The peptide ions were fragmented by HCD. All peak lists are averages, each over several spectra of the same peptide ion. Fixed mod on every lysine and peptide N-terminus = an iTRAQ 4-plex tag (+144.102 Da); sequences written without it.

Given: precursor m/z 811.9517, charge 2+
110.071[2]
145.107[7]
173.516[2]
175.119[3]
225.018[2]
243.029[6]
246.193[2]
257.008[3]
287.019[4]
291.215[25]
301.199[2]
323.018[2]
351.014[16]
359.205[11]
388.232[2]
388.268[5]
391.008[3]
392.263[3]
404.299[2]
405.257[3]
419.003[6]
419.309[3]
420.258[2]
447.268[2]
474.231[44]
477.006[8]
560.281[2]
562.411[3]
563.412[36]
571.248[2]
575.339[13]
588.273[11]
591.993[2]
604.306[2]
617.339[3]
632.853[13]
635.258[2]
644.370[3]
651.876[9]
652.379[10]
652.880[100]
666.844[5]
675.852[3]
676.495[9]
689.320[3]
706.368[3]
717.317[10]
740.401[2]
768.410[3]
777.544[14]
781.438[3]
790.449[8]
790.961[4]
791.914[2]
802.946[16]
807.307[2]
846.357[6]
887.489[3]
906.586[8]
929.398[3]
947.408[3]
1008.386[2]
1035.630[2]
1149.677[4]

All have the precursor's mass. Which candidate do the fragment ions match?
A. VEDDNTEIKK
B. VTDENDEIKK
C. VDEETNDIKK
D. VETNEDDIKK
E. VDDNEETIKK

Option E, VDDNEETIKK. Matching b and y ions: 7 for A, 5 for B, 7 for C, 8 for D and 16 for E.

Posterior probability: 99%
Fragment assignments:
ion	m/z
tag ion	145.107
y1	291.215
b2	359.205
b3	474.231
a4	560.281
y2	563.412
b4-NH3	571.248
y7²⁺	575.339
b4	588.273
y8²⁺	632.853
b9²⁺	666.844
y3	676.495
a5	689.320
b5	717.317
y4	777.544
p-H2O²⁺	802.946
b6	846.357
y5	906.586
b7-H2O	929.398
b7	947.408
y6	1035.630
y7	1149.677